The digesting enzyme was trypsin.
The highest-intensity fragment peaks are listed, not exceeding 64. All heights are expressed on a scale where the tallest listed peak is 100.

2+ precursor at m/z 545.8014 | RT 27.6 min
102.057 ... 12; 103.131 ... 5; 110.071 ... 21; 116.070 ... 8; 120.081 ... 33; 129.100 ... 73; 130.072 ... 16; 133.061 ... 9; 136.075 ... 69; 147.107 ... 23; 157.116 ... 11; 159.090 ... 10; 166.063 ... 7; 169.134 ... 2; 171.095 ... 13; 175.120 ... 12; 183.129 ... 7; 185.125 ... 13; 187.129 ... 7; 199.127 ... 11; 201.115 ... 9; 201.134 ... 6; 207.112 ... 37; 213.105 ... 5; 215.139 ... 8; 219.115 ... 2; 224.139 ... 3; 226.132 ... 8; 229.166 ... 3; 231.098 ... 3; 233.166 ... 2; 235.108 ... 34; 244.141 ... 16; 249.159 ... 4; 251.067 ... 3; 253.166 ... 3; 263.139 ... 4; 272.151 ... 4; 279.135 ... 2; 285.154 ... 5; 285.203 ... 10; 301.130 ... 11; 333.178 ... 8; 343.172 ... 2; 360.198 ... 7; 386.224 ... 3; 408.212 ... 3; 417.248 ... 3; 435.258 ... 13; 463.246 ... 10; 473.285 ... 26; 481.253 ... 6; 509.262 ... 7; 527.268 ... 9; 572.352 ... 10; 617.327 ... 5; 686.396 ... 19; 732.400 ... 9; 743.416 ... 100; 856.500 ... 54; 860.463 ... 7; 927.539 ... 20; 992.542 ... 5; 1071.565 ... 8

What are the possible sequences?
1) YAIGNVINAR (almost certain)

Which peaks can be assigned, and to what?
743.42 is y7 | 136.08 is Y immonium | 856.50 is y8 | 207.11 is a2 | 235.11 is b2 | 473.29 is y4 | 927.54 is y9 | 686.40 is y6 | 175.12 is y1 | 572.35 is y5 | 360.20 is y3 | 285.15 is int. IGN | 343.17 is y3-NH3

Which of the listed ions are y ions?
y1, y3, y4, y5, y6, y7, y8 and y9.

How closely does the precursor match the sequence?
Calculated m/z: 545.8038; error: -4.4 ppm.

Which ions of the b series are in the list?
b2.